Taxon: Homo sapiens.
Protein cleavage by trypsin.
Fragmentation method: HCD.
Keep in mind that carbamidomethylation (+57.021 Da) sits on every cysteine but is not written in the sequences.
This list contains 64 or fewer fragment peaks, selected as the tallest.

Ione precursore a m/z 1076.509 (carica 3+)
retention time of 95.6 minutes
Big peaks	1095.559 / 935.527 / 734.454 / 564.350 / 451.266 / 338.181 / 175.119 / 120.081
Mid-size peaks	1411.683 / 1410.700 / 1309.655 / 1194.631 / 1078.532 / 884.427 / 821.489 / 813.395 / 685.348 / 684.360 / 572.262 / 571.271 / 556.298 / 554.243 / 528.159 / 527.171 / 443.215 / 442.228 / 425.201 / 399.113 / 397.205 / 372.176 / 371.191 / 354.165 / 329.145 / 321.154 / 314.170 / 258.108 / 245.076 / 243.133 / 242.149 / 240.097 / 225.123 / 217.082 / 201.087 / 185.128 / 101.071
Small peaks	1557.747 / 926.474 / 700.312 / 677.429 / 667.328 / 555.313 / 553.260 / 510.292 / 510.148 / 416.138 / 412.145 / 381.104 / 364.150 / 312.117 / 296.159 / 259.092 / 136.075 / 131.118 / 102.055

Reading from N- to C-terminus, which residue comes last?
R, that is, arginine.

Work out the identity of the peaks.
175.119 y1 +R
338.181 y2 +Y
451.266 y3 +L
564.350 y4 +L
677.429 y5 +L
734.454 y6 +G
821.489 y7 +S
935.527 y8 +N
1095.559 y9 +C
1194.631 y10 +V
1309.655 y11 +D
1410.700 y12 +T
242.149 b2 +IQ
371.191 b3 +E
442.228 b4 +A
555.313 b5 +L
684.360 b6 +E
813.395 b7 +E
926.474 b8 +L
321.154 y2-NH3
1078.532 y9-NH3
225.123 b2-NH3
354.165 b3-NH3
425.201 b4-NH3
667.328 b6-NH3
185.128 int. AL
201.087 int. EA
217.082 int. TD
240.097 int. QE-H2O
243.133 int. LE
245.076 int. DE
258.108 int. QE
259.092 int. EE
296.159 int. EAL-H2O
314.170 int. EAL
329.145 int. QEA
364.150 int. FTD
372.176 int. LEE
416.138 int. QGDD
443.215 int. EALE
101.071 immonium Q
102.055 immonium E
120.081 immonium F
136.075 immonium Y

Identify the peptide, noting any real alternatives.
IQEALEELAEQGDDEFTDVCNSGLLLYR
Reliability: confident

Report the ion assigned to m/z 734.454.
m/z 734.454 is labelled y6, which refers to the last 6 residues (GLLLYR), charge 1+.

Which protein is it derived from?
DNA excision repair protein ERCC-6-like (ERCC6L, Q2NKX8), residues 63 to 90.